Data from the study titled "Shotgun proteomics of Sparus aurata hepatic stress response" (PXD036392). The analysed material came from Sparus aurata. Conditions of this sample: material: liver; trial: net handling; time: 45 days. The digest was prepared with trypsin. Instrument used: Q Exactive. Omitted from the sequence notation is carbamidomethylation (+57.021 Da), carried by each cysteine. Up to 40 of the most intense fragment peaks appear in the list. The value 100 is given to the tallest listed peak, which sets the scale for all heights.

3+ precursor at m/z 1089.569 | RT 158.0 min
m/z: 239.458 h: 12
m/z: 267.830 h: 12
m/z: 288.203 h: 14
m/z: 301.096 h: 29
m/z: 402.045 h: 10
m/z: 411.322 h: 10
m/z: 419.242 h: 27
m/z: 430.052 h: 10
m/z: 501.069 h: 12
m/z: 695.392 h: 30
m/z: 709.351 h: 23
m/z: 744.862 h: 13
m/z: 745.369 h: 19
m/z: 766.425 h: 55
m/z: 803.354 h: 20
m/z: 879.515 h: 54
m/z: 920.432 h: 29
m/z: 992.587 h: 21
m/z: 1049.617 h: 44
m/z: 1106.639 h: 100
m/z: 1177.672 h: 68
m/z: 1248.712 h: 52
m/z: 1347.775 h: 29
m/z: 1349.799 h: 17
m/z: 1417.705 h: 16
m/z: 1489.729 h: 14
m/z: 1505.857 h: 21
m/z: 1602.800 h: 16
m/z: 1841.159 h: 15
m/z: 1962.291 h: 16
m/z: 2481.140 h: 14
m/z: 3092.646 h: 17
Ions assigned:
y2 288.203
y3 419.242
y5 695.392
y6 766.425
b8-H2O 803.354
y7 879.515
b9 920.432
y8 992.587
y9 1049.617
y10 1106.639
y11 1177.672
y12 1248.712
y13 1347.775
b13 1417.705
y15 1505.857
Proposed peptide: ETFSGLDAVQQQLAICSAVAAGGILAYLMLR, probability 0.90
Mods: only the fixed ones; Elemental formula: C144H236N38O44S2; Calculated monoisotopic mass: 3265.6839 Da; Matched intensity: 69%; Cleavages seen: 14 of 30; Source protein: Epoxide hydrolase 1 (LOC115596303, A0A671YVR0); Organism: Sparus aurata; Residues whose order the peaks leave open: E1-V9, Q10-L13, A14-C16, S17-A18, Y27-L28, L30-R31